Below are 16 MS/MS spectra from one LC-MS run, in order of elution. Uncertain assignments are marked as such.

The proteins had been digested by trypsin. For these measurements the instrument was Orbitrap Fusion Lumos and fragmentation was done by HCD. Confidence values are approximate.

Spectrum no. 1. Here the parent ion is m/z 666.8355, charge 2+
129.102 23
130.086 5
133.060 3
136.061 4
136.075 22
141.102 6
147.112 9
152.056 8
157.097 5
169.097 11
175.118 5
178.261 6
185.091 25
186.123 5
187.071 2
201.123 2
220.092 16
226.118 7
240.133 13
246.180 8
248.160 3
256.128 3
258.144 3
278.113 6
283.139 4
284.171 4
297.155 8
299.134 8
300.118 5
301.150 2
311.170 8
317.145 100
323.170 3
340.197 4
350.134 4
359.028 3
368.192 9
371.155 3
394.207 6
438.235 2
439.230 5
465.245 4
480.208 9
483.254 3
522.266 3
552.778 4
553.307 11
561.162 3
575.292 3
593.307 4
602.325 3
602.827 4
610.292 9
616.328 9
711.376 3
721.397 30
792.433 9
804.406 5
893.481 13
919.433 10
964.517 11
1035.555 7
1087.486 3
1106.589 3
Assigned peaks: 147.11 -> y1 | 246.18 -> y2 | 616.33 -> y6 | 804.41 -> y8 | 919.43 -> y9 | 552.78 -> y11++ | 610.29 -> y12++ | 1087.49 -> b11 | 129.10 -> y1-H2O | 130.09 -> y1-NH3 | 201.12 -> a2 | 258.14 -> a3
Suggested sequence: LN(+0.98)GKDSTPTGDVK, fairly high, 90%

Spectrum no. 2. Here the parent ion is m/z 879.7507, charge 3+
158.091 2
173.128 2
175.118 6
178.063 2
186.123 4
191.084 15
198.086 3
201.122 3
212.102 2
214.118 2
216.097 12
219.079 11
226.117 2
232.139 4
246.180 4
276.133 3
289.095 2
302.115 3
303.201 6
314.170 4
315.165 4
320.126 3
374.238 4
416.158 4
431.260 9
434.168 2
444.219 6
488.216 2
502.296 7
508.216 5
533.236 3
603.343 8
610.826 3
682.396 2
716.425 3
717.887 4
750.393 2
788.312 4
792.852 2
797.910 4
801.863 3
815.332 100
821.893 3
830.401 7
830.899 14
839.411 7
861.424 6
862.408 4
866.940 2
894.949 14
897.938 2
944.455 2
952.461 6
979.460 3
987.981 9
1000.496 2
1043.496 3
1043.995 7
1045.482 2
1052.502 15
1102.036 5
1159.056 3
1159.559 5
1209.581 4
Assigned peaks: 246.18 -> y2 | 303.20 -> y3 | 374.24 -> y4 | 431.26 -> y5 | 502.30 -> y6 | 603.34 -> y7 | 716.43 -> y8 | 797.91 -> y16++ | 894.95 -> y18++ | 952.46 -> y19++ | 987.98 -> y20++ | 1052.50 -> y21++ | 1102.04 -> y22++ | 1159.06 -> y23++ | 1209.58 -> y24++ | 219.08 -> b2 | 320.13 -> b3 | 434.17 -> b4 | 533.24 -> b5 | 979.46 -> y20-NH3++ | 1043.50 -> y21-H2O++ | 1044.00 -> y21-NH3++ | 302.12 -> b3-H2O | 416.16 -> b4-H2O | 191.08 -> a2 | 315.17 -> internal-TNV | 1159.56 -> y23++ M+1
Suggested sequence: SMTNVEADGHSGRDQSTFLTAGAGVK via the M+1 peak, high, 99%

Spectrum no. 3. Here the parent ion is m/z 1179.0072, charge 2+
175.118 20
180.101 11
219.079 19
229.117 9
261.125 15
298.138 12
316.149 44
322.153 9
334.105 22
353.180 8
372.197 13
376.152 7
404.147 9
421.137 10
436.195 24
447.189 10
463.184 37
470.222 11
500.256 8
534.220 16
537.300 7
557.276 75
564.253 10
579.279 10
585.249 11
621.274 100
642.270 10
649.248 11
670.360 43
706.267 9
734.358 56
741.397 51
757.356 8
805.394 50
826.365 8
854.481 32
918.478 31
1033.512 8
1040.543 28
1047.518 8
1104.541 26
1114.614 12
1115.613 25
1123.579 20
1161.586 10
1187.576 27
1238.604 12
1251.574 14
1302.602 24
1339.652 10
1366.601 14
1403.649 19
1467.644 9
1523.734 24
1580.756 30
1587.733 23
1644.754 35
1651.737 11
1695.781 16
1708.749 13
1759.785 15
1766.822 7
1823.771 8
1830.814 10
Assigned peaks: 175.12 -> y1 | 1251.57 -> y11 | 1366.60 -> y12 | 1467.64 -> y13 | 1651.74 -> y15 | 826.37 -> y15++ | 1708.75 -> y16 | 1823.77 -> y17 | 316.15 -> b3 | 463.18 -> b4 | 534.22 -> b5 | 649.25 -> b6 | 706.27 -> b7 | 298.14 -> b3-H2O | 470.22 -> b5-CH4SO | 585.25 -> b6-CH4SO | 642.27 -> b7-CH4SO
Suggested sequence: SDIM(+15.99)ADGPSTDM(+31.99)GELALGQNMR, very low, 25%; alternatively SDIM(+15.99)ADGPSTDMGELALGQNM(+31.99)R, very low, 15%; alternatively other, low, 60%

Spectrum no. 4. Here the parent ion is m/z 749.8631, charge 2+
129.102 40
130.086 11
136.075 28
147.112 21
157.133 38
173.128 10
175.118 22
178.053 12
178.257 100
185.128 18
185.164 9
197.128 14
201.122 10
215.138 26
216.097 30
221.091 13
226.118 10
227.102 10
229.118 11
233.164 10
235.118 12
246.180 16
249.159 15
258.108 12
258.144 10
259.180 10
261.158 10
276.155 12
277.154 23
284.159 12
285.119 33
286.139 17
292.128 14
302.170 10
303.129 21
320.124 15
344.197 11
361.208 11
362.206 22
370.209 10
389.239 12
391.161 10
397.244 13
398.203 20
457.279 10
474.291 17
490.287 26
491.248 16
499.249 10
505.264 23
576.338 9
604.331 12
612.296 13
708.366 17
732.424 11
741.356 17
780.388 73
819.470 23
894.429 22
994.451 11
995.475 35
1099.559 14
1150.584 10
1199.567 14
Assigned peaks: 147.11 -> y1 | 612.30 -> y5 | 780.39 -> y7 | 894.43 -> y8 | 995.48 -> y9 | 1199.57 -> y11 | 185.13 -> b2 | 129.10 -> y1-H2O | 130.09 -> y1-NH3 | 157.13 -> a2 | 285.12 -> internal-TNS-H2O | 286.14 -> internal-LN(+0.98)G | 303.13 -> internal-TNS | 320.12 -> internal-N(+0.98)GF | 136.08 -> imm Y
Suggested sequence: ALN(+0.98)GFTNPATNSYK, high, 99%

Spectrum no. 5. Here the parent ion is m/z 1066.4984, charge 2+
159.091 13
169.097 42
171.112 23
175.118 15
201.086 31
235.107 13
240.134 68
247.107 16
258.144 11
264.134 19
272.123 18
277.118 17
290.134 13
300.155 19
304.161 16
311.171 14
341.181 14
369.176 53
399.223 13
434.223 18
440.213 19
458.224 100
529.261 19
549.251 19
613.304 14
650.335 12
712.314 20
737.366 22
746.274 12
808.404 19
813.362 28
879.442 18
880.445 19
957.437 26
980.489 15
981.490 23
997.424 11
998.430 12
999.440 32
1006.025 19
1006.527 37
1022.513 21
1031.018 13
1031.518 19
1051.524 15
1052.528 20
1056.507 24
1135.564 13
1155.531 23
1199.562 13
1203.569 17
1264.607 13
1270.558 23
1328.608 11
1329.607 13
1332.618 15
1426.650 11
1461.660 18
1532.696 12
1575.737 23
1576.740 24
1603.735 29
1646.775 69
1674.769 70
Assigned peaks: 290.13 -> y3 | 458.22 -> y5 | 529.26 -> y6 | 613.30 -> b6 | 957.44 -> b10 | 1056.51 -> b11 | 1203.57 -> b12 | 1332.62 -> b13 | 1461.66 -> b14 | 1532.70 -> b15 | 1603.74 -> b16 | 1674.77 -> b17 | 201.09 -> y2-H2O | 272.12 -> y3-H2O | 440.21 -> y5-H2O | 1575.74 -> a16 | 1646.78 -> a17 | 240.13 -> internal-AAP | 311.17 -> internal-AAAP | 369.18 -> internal-PAAE | 1576.74 -> a16 M+1
Suggested sequence: GRN(+0.98)NVAGGTEVFEEAAAPAAEA, low, 45%; alternatively GRNN(+0.98)VAGGTEVFEEAAAPAAEA, low, 45%; alternatively other, very low, 10%

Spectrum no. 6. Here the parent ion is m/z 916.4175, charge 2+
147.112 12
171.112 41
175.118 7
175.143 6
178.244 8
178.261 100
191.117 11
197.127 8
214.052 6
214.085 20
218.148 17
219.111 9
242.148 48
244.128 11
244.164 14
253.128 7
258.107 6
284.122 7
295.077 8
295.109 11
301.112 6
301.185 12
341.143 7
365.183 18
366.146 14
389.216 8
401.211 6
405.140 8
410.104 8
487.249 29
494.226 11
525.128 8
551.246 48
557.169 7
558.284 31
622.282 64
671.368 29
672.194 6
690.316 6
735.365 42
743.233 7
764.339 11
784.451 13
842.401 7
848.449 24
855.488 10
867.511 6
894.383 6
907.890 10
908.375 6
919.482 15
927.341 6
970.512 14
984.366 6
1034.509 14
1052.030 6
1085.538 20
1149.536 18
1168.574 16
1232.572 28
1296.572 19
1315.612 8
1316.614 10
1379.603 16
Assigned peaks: 147.11 -> y1 | 218.15 -> y2 | 365.18 -> y3 | 494.23 -> y4 | 551.25 -> y5 | 622.28 -> y6 | 735.37 -> y7 | 848.45 -> y8 | 919.48 -> y9 | 1034.51 -> y10 | 1149.54 -> y11 | 171.11 -> b2 | 242.15 -> b3 | 389.22 -> b4 | 984.37 -> b9 | 301.19 -> y3-CH4SO | 487.25 -> y5-CH4SO | 558.28 -> y6-CH4SO | 671.37 -> y7-CH4SO | 784.45 -> y8-CH4SO | 855.49 -> y9-CH4SO | 970.51 -> y10-CH4SO | 1085.54 -> y11-CH4SO | 1379.60 -> y13-CH4SO | 907.89 -> parent-NH3++ | 258.11 -> internal-AGE | 405.14 -> internal-AGEM(+15.99) | 410.10 -> internal-MM(+31.99)D | 525.13 -> internal-MM(+31.99)DD | 557.17 -> internal-FMM(+31.99)D
Suggested sequence: AVAFMM(+31.99)DDALLAGEM(+15.99)AK, medium, 70%; alternatively AVAFM(+31.99)MDDALLAGEM(+15.99)AK, very low, 20%

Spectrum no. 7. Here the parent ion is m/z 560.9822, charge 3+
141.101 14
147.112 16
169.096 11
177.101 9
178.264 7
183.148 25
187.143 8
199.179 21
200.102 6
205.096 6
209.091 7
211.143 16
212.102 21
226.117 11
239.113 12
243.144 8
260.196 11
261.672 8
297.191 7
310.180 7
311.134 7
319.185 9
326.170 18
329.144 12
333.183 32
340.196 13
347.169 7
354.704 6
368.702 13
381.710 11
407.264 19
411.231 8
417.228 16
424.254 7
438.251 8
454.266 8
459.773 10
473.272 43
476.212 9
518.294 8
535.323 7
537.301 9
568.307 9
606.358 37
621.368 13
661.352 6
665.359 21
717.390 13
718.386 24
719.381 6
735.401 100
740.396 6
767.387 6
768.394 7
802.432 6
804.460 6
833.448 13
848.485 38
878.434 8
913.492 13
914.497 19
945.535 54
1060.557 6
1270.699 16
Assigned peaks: 147.11 -> y1 | 1060.56 -> y9 | 1270.70 -> y11 | 537.30 -> y14+++ | 169.10 -> b2 | 411.23 -> b4 | 621.37 -> b6 | 718.39 -> b13++ | 141.10 -> a2
Suggested sequence: APNKPLAPLE(+57.02)AEFVK, very low, 15%; alternatively APNKPLAPLEAE(+57.02)FVK, very low, 10%; alternatively other, medium, 75%

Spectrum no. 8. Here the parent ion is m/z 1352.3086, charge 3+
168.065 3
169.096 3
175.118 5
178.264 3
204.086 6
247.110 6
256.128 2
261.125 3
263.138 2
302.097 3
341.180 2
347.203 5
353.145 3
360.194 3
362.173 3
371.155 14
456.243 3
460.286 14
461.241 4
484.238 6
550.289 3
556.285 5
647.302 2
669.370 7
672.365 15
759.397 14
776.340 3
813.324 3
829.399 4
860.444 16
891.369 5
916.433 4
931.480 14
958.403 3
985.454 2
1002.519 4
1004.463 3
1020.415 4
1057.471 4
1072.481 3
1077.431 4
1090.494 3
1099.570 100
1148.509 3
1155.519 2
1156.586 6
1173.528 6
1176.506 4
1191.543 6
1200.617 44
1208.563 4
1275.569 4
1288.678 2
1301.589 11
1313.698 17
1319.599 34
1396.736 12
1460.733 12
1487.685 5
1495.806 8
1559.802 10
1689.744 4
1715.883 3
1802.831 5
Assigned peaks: 175.12 -> y1 | 347.20 -> y3 | 460.29 -> y4 | 672.37 -> y6 | 759.40 -> y7 | 860.44 -> y8 | 931.48 -> y9 | 1002.52 -> y10 | 1099.57 -> y11 | 550.29 -> y11++ | 1200.62 -> y12 | 1313.70 -> y13 | 263.14 -> b2 | 556.29 -> b5 | 669.37 -> b6 | 829.40 -> b7 | 916.43 -> b8 | 1090.49 -> b10 | 1191.54 -> b11 | 1319.60 -> b12 | 1487.69 -> b14 | 1689.74 -> b16 | 1802.83 -> b17 | 985.45 -> b9-H2O | 1072.48 -> b10-H2O | 1173.53 -> b11-H2O | 1301.59 -> b12-H2O | 169.10 -> internal-PA | 256.13 -> internal-PAS | 302.10 -> internal-DEG | 341.18 -> internal-TPAA | 371.16 -> internal-PASD | 484.24 -> internal-PASDI | 647.30 -> internal-PASDIY
Suggested sequence: YVVGHLC(+57.02)SSSTQPASDIYEDEGVIMITPAATSPDITAR via the M+3 peak, fairly high, 90%

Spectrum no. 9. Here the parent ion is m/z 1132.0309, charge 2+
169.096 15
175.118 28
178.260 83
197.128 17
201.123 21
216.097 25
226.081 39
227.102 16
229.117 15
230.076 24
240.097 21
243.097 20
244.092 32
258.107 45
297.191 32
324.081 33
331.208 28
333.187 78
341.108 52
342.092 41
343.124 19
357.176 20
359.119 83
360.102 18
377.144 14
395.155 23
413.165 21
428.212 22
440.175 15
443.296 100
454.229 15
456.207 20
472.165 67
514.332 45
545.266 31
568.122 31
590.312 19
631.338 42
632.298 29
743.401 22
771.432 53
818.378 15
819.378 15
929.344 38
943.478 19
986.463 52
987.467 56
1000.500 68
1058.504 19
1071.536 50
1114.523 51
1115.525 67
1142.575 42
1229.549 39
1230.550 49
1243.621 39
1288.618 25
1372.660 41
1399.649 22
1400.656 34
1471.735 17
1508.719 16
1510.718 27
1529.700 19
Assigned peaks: 175.12 -> y1 | 333.19 -> y3 | 545.27 -> y5 | 632.30 -> y6 | 818.38 -> y7 | 986.46 -> y9 | 1114.52 -> y11 | 1229.55 -> y12 | 1399.65 -> y14 | 258.11 -> b2 | 240.10 -> b2-H2O | 454.23 -> b4-H2O | 244.09 -> internal-N(+0.98)GA | 357.18 -> internal-LN(+0.98)GA | 819.38 -> y7 M+1 | 987.47 -> y9 M+1 | 1115.53 -> y11 M+1 | 1230.55 -> y12 M+1 | 1400.66 -> y14 M+1
Suggested sequence: EQITNFEGLN(+0.98)GAPAWSPDGTR via the M+2 peak, fairly high, 90%

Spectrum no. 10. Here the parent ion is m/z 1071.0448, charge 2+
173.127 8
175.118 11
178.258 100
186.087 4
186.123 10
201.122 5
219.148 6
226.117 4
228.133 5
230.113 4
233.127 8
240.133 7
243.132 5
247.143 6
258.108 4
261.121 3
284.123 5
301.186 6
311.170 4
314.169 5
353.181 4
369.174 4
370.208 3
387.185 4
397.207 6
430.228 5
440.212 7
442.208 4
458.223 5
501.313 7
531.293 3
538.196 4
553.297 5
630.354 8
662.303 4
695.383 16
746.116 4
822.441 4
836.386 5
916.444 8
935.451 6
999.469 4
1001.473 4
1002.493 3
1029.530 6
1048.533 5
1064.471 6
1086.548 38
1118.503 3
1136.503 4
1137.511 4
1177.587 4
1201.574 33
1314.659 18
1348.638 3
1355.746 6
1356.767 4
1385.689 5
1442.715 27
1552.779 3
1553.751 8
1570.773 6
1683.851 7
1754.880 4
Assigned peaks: 175.12 -> y1 | 501.31 -> y4 | 630.35 -> y5 | 916.44 -> y8 | 1029.53 -> y9 | 1086.55 -> y10 | 1201.57 -> y11 | 1314.66 -> y12 | 1385.69 -> y13 | 1442.72 -> y14 | 1570.77 -> y15 | 1683.85 -> y16 | 1754.88 -> y17 | 387.19 -> b4 | 458.22 -> b5 | 1553.75 -> y15-NH3 | 240.13 -> b3-H2O | 369.17 -> b4-H2O | 440.21 -> b5-H2O | 553.30 -> b6-H2O | 430.23 -> a5 | 173.13 -> internal-SL-CO | 186.09 -> internal-QG | 201.12 -> internal-SL | 228.13 -> internal-VQ | 243.13 -> internal-LE | 314.17 -> internal-LEA | 370.21 -> internal-ALQG
Suggested sequence: GSLEALQGALN(+0.98)GLGNDEVQVR, high, 99%

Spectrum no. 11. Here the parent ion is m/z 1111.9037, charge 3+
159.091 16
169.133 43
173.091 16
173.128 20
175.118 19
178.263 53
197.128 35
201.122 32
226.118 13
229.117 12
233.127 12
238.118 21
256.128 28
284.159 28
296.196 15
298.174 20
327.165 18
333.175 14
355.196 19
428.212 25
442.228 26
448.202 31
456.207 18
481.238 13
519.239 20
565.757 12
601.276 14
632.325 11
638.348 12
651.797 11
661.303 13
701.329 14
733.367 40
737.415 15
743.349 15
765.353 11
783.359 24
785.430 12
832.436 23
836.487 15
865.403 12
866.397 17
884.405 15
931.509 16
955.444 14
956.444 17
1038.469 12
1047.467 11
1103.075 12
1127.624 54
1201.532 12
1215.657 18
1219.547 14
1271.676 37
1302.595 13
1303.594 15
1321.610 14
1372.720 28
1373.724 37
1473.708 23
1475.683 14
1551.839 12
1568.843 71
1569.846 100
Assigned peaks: 333.18 -> y3 | 448.20 -> y4 | 519.24 -> y5 | 632.33 -> y6 | 733.37 -> y7 | 832.44 -> y8 | 931.51 -> y9 | 1127.62 -> y11 | 1271.68 -> y13 | 1372.72 -> y14 | 1568.84 -> y16 | 173.09 -> b2 | 428.21 -> b5 | 955.44 -> b11 | 1219.55 -> b13 | 481.24 -> b6-H2O | 1038.47 -> b12-H2O | 1201.53 -> b13-H2O | 1302.60 -> b14-H2O | 238.12 -> internal-PSA-H2O | 256.13 -> internal-PSA | 284.16 -> internal-SPV | 296.20 -> internal-PVV | 298.17 -> internal-PVT | 327.17 -> internal-PSAA | 355.20 -> internal-PVTG | 442.23 -> internal-PVTGS | 456.21 -> internal-PSAAE | 956.44 -> b11 M+1 | 1303.59 -> b14-H2O M+1 | 1373.72 -> y14 M+1 | 1569.85 -> y16 M+1
Suggested sequence: ATPSAAEGGNVTYTATVTAPVTGSPVVVTLAN(+0.98)GEK via the M+2 peak, low, 50%; alternatively other, low, 50%

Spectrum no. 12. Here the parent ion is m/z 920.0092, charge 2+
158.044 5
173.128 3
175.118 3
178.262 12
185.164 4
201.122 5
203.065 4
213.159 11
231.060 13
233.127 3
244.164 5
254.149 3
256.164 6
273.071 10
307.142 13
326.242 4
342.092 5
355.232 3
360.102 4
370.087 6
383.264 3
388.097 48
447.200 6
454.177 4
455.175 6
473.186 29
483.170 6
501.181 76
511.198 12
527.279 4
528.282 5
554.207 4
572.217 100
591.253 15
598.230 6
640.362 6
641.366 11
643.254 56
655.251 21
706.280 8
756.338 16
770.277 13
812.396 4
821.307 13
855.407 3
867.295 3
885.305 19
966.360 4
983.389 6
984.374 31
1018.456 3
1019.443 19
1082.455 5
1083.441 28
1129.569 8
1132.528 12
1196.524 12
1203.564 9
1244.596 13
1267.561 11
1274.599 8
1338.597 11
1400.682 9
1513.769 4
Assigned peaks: 175.12 -> y1 | 812.40 -> y7 | 1129.57 -> y10 | 1244.60 -> y11 | 1400.68 -> y13 | 1513.77 -> y14 | 213.16 -> b2 | 326.24 -> b3 | 185.16 -> a2
Suggested sequence: VLILGVN(+0.98)GFIGNHLSER, medium, 75%; alternatively other, very low, 25%

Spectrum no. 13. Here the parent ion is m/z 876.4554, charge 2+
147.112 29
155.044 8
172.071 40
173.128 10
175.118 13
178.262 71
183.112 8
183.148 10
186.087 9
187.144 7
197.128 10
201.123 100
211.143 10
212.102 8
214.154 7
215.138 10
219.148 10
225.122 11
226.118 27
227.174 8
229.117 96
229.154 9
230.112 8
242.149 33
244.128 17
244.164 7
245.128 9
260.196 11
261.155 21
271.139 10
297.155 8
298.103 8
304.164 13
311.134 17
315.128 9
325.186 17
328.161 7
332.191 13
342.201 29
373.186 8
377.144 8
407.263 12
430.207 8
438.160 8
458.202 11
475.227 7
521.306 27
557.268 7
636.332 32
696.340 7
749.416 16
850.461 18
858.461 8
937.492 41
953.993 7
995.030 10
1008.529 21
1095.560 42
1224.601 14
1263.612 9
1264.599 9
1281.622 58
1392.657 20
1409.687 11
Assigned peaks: 147.11 -> y1 | 260.20 -> y2 | 407.26 -> y3 | 521.31 -> y4 | 636.33 -> y5 | 749.42 -> y6 | 850.46 -> y7 | 937.49 -> y8 | 1008.53 -> y9 | 1095.56 -> y10 | 1224.60 -> y11 | 1281.62 -> y12 | 1409.69 -> y13 | 229.12 -> b2 | 342.20 -> b3 | 1263.61 -> y12-H2O | 1264.60 -> y12-NH3 | 1392.66 -> y13-NH3 | 696.34 -> y13-H2O++ | 201.12 -> a2 | 186.09 -> internal-QG | 187.14 -> internal-TI-CO | 197.13 -> internal-TI-H2O | 214.15 -> internal-LQ-CO | 215.14 -> internal-TI | 227.17 -> internal-LL | 242.15 -> internal-LQ | 315.13 -> internal-QGE | 377.14 -> internal-DNF
Suggested sequence: DLLQGESASTIDNFLK via the M+1 peak, fairly high, 90%

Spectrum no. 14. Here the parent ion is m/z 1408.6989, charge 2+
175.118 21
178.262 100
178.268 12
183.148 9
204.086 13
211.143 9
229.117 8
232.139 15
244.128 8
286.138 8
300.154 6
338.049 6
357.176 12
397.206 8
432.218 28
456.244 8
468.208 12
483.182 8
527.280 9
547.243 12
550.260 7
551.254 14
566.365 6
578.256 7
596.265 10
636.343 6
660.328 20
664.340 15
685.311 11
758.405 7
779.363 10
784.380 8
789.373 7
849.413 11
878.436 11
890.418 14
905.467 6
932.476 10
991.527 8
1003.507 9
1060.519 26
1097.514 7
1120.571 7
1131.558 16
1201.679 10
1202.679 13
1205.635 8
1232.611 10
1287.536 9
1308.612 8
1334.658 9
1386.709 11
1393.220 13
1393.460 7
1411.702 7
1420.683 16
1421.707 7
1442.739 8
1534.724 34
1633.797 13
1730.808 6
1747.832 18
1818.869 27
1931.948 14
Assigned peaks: 175.12 -> y1 | 232.14 -> y2 | 432.22 -> y4 | 547.24 -> y5 | 660.33 -> y6 | 789.37 -> y7 | 890.42 -> y8 | 1003.51 -> y9 | 1060.52 -> y10 | 1131.56 -> y11 | 1232.61 -> y12 | 1420.68 -> y14 | 1534.72 -> y15 | 1633.80 -> y16 | 1747.83 -> y17 | 1818.87 -> y18 | 1931.95 -> y19 | 685.31 -> b7 | 784.38 -> b8 | 1730.81 -> y17-NH3 | 483.18 -> b5-H2O | 596.27 -> b6-H2O | 229.12 -> internal-LD | 286.14 -> internal-N(+0.98)GL | 300.15 -> internal-LDA | 357.18 -> internal-N(+0.98)GLA
Suggested sequence: EAQN(+0.98)GLAVTLANVNSTTAGLTELDAEGR, fairly high, 85%; alternatively other, very low, 15%

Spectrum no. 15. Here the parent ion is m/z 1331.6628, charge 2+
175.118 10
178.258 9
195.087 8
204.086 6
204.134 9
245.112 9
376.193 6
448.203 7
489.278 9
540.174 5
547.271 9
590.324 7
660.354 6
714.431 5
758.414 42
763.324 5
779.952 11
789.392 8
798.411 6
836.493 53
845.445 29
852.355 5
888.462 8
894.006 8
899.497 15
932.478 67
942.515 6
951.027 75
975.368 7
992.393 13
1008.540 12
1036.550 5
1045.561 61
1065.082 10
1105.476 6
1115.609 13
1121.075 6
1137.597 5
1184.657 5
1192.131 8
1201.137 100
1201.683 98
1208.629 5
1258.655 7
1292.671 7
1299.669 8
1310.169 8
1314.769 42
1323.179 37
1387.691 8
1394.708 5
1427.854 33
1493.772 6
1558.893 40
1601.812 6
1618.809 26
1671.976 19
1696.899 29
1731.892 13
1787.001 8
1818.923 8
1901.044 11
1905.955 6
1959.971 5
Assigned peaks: 204.13 -> y2 | 489.28 -> y4 | 899.50 -> y8 | 1036.55 -> y9 | 1137.60 -> y10 | 1696.90 -> y15
Suggested sequence: AQM(+15.99)N(+0.98)YDLIPSVIYTHPEIAWVGK, very low, 25%; alternatively AQ(+0.98)M(+15.99)NYDLIPSVIYTHPEIAWVGK, very low, 15%; alternatively AQM(+15.99)NYDLIPSVIYTHPEIAWVGK via the M+1 peak, very low, 10%; alternatively other, low, 50%

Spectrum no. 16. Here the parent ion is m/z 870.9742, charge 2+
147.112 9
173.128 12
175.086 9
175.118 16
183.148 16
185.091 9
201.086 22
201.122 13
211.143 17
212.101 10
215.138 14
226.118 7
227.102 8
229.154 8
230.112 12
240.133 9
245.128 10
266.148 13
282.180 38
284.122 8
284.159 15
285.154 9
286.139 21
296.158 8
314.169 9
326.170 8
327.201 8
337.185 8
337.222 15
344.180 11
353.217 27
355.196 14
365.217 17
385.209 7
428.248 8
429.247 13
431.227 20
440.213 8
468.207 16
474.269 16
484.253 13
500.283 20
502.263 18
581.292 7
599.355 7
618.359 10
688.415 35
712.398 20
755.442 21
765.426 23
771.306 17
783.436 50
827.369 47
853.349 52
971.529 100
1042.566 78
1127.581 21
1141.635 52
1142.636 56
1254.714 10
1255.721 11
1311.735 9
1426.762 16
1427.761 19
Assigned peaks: 175.12 -> y1 | 688.42 -> y6 | 971.53 -> y9 | 1042.57 -> y10 | 1141.64 -> y11 | 1254.71 -> y12 | 1311.74 -> y13 | 1426.76 -> y14 | 201.09 -> b2 | 314.17 -> b3 | 296.16 -> b3-H2O | 468.21 -> b5-H2O | 581.29 -> b6-H2O | 240.13 -> internal-APA | 284.12 -> internal-PAD | 286.14 -> internal-LN(+0.98)G | 385.21 -> internal-N(+0.98)GLV | 1142.64 -> y11 M+1 | 1255.72 -> y12 M+1 | 1427.76 -> y14 M+1
Suggested sequence: EALN(+0.98)GLVAPADMGLIVR via the M+1 peak, fairly high, 90%